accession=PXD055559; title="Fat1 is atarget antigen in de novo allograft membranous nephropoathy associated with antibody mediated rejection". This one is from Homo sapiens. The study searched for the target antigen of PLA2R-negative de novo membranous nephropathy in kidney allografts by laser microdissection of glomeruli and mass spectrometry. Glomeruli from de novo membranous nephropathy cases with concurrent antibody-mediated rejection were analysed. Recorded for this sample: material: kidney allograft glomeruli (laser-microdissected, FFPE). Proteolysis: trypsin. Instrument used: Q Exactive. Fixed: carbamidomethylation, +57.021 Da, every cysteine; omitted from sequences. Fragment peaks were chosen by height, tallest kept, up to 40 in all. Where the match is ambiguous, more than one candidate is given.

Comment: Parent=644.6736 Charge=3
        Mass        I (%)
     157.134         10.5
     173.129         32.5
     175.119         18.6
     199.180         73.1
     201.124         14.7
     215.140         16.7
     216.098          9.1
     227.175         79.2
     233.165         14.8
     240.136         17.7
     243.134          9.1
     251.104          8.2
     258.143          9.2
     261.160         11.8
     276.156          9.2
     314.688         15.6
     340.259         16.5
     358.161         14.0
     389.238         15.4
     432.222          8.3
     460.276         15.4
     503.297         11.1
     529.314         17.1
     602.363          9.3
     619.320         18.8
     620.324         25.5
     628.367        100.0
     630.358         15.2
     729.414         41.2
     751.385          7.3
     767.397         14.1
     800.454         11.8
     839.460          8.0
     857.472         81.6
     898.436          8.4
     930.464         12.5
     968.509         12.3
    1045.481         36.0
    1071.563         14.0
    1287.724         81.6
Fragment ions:
ion	m/z
a2	199.180
int IE-CO	215.140
int SQ	216.098
b2	227.175
int LF-CO	233.165
int PAA	240.136
int IE	243.134
y2-H2O	258.143
int LF	261.160
y2	276.156
y6(2+)	314.688
b3	340.259
y3	389.238
y4	460.276
y6	628.367
y7	729.414
y8	800.454
y9-H2O	839.460
y9	857.472
b9-NH3	930.464
y10-NH3	968.509
ID: LLLFSDGNSQGATPAAIEK, probability 99%
Modifications: none
Mass error: -0.5 ppm
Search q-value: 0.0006
Protein match: Collagen alpha-1(VI) chain (COL6A1, P12109)
Observed mass: 1930.999 Da
Order taken from the database: F4-Q10, P14-A15, E18-K19